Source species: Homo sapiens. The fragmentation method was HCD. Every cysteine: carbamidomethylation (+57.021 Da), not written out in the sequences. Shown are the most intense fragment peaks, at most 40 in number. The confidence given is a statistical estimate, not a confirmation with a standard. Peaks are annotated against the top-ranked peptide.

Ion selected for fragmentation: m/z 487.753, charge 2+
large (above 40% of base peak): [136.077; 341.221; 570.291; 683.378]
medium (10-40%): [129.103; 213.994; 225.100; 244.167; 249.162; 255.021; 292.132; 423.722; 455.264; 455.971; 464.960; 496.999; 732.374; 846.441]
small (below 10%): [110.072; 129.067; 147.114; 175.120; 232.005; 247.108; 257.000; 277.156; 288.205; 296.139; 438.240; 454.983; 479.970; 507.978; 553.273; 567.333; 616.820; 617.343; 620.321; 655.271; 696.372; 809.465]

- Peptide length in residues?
  Length: 9 residues.

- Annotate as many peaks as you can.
  y1 = 147.11; y2 = 244.17; y3 = 341.22; y4 = 455.26; y5 = 570.29; y6 = 683.38; y7 = 846.44; y7 2+ = 423.72; b2 = 129.07; b3 = 292.13; y1-H2O = 129.10; y4-NH3 = 438.24; internal-YL-CO = 249.16; internal-YL = 277.16; imm(Y) = 136.08

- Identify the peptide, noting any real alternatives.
    GAYLDNPPK (confident, 99%)

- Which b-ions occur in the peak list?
  b2 and b3.

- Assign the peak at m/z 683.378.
  The annotation at m/z 683.378 is y6, which stands for the last 6 residues (LDNPPK), charge 1+.

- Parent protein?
  Melanoma inhibitory activity protein 2 (MIA2, Q96PC5), residues 910 to 918; it is shared, with other genes numbering 2.